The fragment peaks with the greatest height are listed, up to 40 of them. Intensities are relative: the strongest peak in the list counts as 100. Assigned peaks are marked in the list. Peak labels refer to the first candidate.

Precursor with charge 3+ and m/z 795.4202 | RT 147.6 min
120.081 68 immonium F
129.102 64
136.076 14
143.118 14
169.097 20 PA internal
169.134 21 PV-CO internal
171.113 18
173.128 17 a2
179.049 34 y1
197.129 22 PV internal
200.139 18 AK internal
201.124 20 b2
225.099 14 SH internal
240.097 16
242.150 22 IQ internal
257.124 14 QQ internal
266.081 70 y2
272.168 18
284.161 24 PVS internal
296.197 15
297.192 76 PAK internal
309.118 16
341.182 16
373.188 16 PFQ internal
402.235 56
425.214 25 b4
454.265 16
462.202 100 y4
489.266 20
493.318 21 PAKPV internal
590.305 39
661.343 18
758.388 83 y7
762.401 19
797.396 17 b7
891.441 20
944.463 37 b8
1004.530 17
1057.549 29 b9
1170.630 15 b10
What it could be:
1) LSHSPFQFLIQQSLPAKPVSC[Carbamidomethyl] (0.99)
PTMs: carbamidomethylation on C21
Precursor mass error: +1.2 ppm
Bond coverage: 10 of 20
Source protein: Dihydroorotate dehydrogenase (quinone) (pyrD, B4EVC3)
Organism: Proteus mirabilis
Neutral mass: 2383.239 Da
Specificity: one end was not made by the enzyme
Residues whose order the peaks leave open: L1-S2, H3-S4, P5-Q7, Q11-L14, P15-K17, P18-V19

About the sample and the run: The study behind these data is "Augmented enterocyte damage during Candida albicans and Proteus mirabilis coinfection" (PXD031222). Species in the dataset: Candida albicans and Proteus mirabilis HI4320. Sample conditions: strain: HI4320; medium: KBM cell culture medium; treatment: none (unconditioned medium); time: 5 h. Digestion was done with trypsin. Analysis was carried out on Q Exactive HF.